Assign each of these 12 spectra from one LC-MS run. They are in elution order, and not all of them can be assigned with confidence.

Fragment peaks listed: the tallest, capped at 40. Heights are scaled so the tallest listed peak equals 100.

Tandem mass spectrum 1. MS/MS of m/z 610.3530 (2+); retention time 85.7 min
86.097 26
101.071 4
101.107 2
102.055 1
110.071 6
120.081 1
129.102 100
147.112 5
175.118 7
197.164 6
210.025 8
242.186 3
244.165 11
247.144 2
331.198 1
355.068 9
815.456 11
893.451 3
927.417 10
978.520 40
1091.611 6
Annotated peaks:
147.112 → y(1)
244.165 → y(2)
331.198 → y(3)
815.456 → y(9)
978.520 → y(10)
1091.611 → y(11)
242.186 → b(2)
129.102 → y(1)-H2O
101.107 → a(1)
86.097 → Imm-L/I
Top candidate: KIYGGGILSSPK [confident]
Share of listed intensity explained: 78%
Protein match: Phenylalanine-4-hydroxylase (phhA, Q88EH3)

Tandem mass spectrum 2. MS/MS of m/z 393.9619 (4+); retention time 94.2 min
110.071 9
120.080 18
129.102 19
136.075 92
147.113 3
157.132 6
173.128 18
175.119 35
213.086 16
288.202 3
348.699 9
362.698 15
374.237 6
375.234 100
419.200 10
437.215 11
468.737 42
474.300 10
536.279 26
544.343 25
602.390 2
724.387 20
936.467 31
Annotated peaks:
175.119 → y(1)
288.202 → y(2)
375.234 → y(3)
474.300 → y(4)
724.387 → b(6)
362.698 → b(6)(2+)
936.467 → b(8)
468.737 → b(8)(2+)
213.086 → int(PD)
110.071 → Imm-H
136.075 → Imm-Y
Top candidate: VHRPAYPDYVSIR [confident]
Share of listed intensity explained: 71%
Protein match: NAD-specific glutamate dehydrogenase (gdhB, Q88L55)

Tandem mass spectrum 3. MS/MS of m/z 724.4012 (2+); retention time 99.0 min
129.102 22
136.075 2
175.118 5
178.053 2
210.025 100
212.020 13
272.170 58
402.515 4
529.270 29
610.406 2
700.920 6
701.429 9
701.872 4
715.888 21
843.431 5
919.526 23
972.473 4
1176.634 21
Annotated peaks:
175.118 → y(1)
272.170 → y(2)
529.270 → y(4)
610.406 → b(5)
919.526 → b(8)
1176.634 → b(10)
715.888 → precursor-NH3(2+)
Top candidate: RLNILPPDQEPR [probable]
Share of listed intensity explained: 48%
Protein match: Cysteine--tRNA ligase (cysS, Q88IU4)

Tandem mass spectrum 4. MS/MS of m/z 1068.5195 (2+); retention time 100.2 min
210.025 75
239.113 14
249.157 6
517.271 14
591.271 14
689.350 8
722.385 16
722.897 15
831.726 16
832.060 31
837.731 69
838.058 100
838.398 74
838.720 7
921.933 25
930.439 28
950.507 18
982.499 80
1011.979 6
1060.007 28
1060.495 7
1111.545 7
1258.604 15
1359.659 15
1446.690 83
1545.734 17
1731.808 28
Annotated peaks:
517.271 → y(4)
982.499 → y(8)
1111.545 → y(9)
1258.604 → y(10)
1359.659 → y(11)
1446.690 → y(12)
1545.734 → y(13)
1731.808 → y(15)
930.439 → y(16)(2+)
1011.979 → y(17)(2+)
591.271 → b(5)
921.933 → y(16)-NH3(2+)
249.157 → a(2)
1060.007 → precursor-NH3(2+)
Top candidate: IYQGEVSTFEPRPDQNQK [confident]
Share of listed intensity explained: 45%
Protein match: Ribosomal RNA large subunit methyltransferase K/L (rlmL, Q88L39)

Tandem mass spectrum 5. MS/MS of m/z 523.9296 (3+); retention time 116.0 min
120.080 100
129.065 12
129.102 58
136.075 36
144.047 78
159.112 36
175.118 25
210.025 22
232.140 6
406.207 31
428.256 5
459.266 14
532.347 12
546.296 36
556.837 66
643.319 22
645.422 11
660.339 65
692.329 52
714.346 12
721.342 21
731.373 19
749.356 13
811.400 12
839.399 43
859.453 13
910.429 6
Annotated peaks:
175.118 → y(1)
232.140 → y(2)
459.266 → y(4)
546.296 → y(5)
660.339 → y(6)
731.373 → y(7)
692.329 → b(6)
839.399 → b(7)
910.429 → b(8)
643.319 → y(6)-NH3
714.346 → y(7)-NH3
811.400 → a(7)
120.080 → Imm-F
136.075 → Imm-Y
Top candidate: SDRYLGFANSNLGR [confident]
Share of listed intensity explained: 54%
Protein match: 3-oxoacyl-(Acyl-carrier-protein) reductase (PP_0581, Q88QB3)

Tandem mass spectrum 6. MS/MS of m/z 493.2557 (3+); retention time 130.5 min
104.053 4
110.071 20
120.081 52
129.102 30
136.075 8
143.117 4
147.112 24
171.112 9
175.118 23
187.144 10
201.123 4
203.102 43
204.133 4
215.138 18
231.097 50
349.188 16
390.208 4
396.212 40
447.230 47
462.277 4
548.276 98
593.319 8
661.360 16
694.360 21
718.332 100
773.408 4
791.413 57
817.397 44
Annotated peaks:
175.118 → y(1)
390.208 → y(3)
447.230 → y(4)
548.276 → y(5)
661.360 → y(6)
718.332 → b(6)
817.397 → b(7)
187.144 → int(LT-CO)
215.138 → int(LT)
104.053 → Imm-M
120.081 → Imm-F
Top candidate: MRPFADVLTGQSR [confident]
Share of listed intensity explained: 55%
Protein match: Chemotaxis protein CheA (PP_1492, Q88MS6)

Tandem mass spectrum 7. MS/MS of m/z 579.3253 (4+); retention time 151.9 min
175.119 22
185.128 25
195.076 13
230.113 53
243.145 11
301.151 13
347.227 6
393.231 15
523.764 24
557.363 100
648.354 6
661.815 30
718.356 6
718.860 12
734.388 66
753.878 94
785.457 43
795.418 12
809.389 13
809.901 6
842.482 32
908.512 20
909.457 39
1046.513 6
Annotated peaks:
347.227 → y(3)
557.363 → y(5)
785.457 → y(7)
393.231 → y(7)(2+)
842.482 → y(8)
185.128 → b(2)
301.151 → int(AQT)
Top candidate: ALAQTLAGKPTAVSYGPMPITVK [possible]

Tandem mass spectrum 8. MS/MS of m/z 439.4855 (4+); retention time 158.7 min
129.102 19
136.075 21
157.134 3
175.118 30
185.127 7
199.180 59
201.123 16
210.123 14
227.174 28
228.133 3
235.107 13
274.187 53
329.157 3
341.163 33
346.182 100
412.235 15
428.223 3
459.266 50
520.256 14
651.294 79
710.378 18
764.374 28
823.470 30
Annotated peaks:
175.118 → y(1)
346.182 → y(3)
459.266 → y(4)
185.127 → b(2)
710.378 → b(7)
823.470 → b(8)
412.235 → b(8)(2+)
329.157 → y(3)-NH3
157.134 → a(2)
228.133 → int(NI)
Top candidate: IAGKPENIVENMINGR [probable]
Share of listed intensity explained: 41%
Protein match: Elongation factor Ts (tsf, Q88MH9)

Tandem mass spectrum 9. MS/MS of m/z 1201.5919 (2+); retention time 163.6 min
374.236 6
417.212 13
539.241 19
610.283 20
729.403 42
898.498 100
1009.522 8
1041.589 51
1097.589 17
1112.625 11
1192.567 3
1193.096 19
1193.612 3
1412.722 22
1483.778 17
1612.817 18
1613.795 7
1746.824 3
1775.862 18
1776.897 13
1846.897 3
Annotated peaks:
374.236 → y(3)
898.498 → y(8)
1097.589 → y(10)
1412.722 → y(13)
1483.778 → y(14)
1612.817 → y(15)
1775.862 → y(16)
1846.897 → y(17)
1009.522 → y(9)-NH3
539.241 → b(5)-NH3
610.283 → b(6)-NH3
1192.567 → precursor-H2O(2+)
1193.096 → precursor-NH3(2+)
Top candidate: QLQDAAYEASDLAQPAQDLNLK [probable]
Share of listed intensity explained: 65%
Protein match: Periplasmic chaperone PpiD (PP_2304, Q88KI6)

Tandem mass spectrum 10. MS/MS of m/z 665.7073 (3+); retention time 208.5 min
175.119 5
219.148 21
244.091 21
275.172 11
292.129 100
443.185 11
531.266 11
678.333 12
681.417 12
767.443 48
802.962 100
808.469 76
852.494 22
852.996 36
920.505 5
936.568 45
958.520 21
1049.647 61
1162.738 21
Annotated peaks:
175.119 → y(1)
808.469 → y(6)
936.568 → y(7)
1049.647 → y(8)
1162.738 → y(9)
681.417 → y(11)(2+)
767.443 → y(13)(2+)
802.962 → y(14)(2+)
852.494 → y(15)(2+)
292.129 → b(3)
244.091 → int(AGD)
852.996 → y(15)(2+) iso1
Top candidate: SGFVAGDAQIIKPFLLYR [confident]
Share of listed intensity explained: 86%
Protein match: N-succinyl-L,L-diaminopimelate aminotransferase alternative (dapC, Q88MI3)

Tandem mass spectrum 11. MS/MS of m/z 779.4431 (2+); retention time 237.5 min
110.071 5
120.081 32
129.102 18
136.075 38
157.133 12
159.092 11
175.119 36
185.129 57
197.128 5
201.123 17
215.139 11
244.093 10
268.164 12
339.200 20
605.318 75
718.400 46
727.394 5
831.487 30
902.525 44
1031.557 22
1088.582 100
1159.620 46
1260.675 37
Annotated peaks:
175.119 → y(1)
605.318 → y(4)
718.400 → y(5)
831.487 → y(6)
902.525 → y(7)
1031.557 → y(8)
1088.582 → y(9)
1159.620 → y(10)
1260.675 → y(11)
185.129 → b(2)
727.394 → b(8)
157.133 → a(2)
197.128 → int(LT-H2O)
215.139 → int(LT)
120.081 → Imm-F
159.092 → Imm-W
Top candidate: LALTAGEAILPFWR [confident]
Share of listed intensity explained: 83%
Protein match: 3'(2'),5'-bisphosphate nucleotidase CysQ (cysQ, Q88R73)

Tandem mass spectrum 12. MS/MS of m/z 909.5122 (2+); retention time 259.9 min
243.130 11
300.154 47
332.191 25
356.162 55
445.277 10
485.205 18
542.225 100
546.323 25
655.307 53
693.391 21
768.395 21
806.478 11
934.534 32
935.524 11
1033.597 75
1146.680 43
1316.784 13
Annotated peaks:
332.191 → y(3)
445.277 → y(4)
546.323 → y(5)
693.391 → y(6)
806.478 → y(7)
934.534 → y(8)
1033.597 → y(9)
1146.680 → y(10)
1316.784 → y(12)
300.154 → int(LEG)
Top candidate: C[Carbamidomethyl]VLEGLIVQLFTLNAK [confident]
Share of listed intensity explained: 53%
Protein match: Transcriptional regulator, GntR family (PP_3649, Q88GR9)

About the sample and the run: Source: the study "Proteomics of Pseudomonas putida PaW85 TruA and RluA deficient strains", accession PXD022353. organism=Pseudomonas putida KT2440. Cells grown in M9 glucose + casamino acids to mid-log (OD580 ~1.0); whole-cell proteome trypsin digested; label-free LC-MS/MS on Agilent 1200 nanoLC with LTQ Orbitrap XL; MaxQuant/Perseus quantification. Sample details: strain: PaW85 (KT2440 isogenic); material: whole cells; genotype: rluA deletion; medium: M9 glucose + casamino acids; time: mid-log phase. The sample was digested using trypsin. Instrument of acquisition: LTQ Orbitrap XL.